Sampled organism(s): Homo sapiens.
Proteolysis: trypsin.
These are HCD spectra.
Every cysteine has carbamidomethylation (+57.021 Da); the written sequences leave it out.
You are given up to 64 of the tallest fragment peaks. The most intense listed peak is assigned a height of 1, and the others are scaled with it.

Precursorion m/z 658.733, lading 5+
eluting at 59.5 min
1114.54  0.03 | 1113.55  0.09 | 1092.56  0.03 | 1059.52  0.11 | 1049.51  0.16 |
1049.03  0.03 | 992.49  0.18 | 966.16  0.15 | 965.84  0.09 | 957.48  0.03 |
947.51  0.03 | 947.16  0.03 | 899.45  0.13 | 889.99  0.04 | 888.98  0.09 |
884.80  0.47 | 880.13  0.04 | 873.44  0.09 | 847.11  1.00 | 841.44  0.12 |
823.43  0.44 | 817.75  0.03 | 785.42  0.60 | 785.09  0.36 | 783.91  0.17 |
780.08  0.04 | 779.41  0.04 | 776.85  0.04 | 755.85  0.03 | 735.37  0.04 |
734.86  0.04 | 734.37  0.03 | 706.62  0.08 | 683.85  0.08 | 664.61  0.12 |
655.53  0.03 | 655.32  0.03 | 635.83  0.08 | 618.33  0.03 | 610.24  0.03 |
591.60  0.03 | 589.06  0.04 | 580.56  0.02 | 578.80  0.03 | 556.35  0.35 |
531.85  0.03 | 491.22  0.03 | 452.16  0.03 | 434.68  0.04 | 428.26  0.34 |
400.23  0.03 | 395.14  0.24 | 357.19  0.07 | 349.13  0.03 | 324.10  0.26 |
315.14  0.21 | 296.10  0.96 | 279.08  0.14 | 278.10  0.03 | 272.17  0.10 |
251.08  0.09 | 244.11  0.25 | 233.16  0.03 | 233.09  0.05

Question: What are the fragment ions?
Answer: 244.11 internal GW, 296.10 a2+, 315.14 internal AGW, 324.10 b2+, 357.19 internal GWL, 395.14 b3+, 428.26 y4+, 452.16 b4+, 556.35 y5+, 655.32 precursor-NH3^5, 655.53 precursor-NH3^5 iso1, 683.85 y13++, 734.37 y14++, 783.91 y15++, 785.09 y22+++, 785.42 y8+, 823.43 y23+++, 847.11 y24+++, 884.80 y25+++, 888.98 y17++, 965.84 y27+++, 1113.55 y11+

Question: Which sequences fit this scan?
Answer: CYAGWLADGSLRYPIVTPRPACGGDKPGVR
Estimated confidence: near certain

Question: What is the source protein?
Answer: Aggrecan core protein (ACAN, P16112), residues 622 to 651.

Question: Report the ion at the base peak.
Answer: The ion at m/z 847.11 is y24+++, corresponding to the last 24 residues (ADGSLRYPIVTPRPACGGDKPGVR), charge 3+.